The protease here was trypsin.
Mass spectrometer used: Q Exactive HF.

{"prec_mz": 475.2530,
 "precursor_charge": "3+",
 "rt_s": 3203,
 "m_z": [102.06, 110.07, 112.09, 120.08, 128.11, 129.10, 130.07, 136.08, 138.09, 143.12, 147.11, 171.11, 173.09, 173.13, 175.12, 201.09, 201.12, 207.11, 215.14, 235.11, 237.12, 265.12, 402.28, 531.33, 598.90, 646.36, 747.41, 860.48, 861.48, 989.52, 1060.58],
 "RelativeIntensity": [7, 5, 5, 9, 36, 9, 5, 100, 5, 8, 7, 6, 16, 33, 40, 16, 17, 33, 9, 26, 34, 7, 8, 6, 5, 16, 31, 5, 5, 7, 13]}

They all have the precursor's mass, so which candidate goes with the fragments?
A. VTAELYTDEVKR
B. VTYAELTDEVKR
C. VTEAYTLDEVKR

Pick B, VTYAELTDEVKR. Matched b and y ions by option: 6 for A, 9 for B and 6 for C.

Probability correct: 99%
Annotated peaks:
102.06,immonium E
112.09,immonium R-17
136.08,immonium Y
173.09,int AE-28
173.13,a2
175.12,y1
201.09,int AE
201.12,b2
207.11,int YA-28
215.14,int LT
235.11,int YA
237.12,int TY-28
265.12,int TY
402.28,y3
531.33,y4
646.36,y5
747.41,y6
860.48,y7
861.48,y7 M+1
989.52,y8
1060.58,y9